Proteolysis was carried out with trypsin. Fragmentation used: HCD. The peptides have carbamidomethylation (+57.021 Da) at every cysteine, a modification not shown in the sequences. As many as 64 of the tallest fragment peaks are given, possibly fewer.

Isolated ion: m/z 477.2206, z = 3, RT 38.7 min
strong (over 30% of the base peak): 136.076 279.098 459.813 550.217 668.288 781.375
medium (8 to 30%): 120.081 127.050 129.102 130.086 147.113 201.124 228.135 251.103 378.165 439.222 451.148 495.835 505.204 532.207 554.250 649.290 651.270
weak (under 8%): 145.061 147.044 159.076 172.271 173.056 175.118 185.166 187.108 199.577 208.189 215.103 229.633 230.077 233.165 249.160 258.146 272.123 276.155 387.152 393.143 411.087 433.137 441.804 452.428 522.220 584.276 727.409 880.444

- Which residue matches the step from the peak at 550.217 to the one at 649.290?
  gap=99.073; residue=valine (V); residue mass=99.068

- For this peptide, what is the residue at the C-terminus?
  Lysine, K.

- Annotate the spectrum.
  147.113 y1 +K; 276.155 y2 +E; 439.222 y3 +Y; 554.250 y4 +D; 668.288 y5 +N; 781.375 y6 +I; 880.444 y7 +V; 173.056 b2 +GD; 451.148 b4 +YD; 550.217 b5 +V; 649.290 b6 +V; 129.102 y1-H2O; 130.086 y1-NH3; 258.146 y2-H2O; 651.270 y5-NH3; 433.137 b4-H2O; 532.207 b5-H2O; 145.061 a2; 522.220 a5; 187.108 internal DV-CO; 215.103 internal DV; 228.135 internal IN; 230.077 internal ND; 251.103 internal DY-CO; 279.098 internal DY; 378.165 internal YDV; 393.143 internal NDY; 136.076 immonium Y

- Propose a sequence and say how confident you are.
  GDYDVVINDYEK, probability 99%

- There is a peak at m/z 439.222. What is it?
  Peak at m/z 439.222, assigned y3: the last 3 residues (YEK), charge 1+.

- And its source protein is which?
  Exocyst complex component 2 (EXOC2, Q96KP1), residues 297 to 308.

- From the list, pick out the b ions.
  b2, b4, b5 and b6.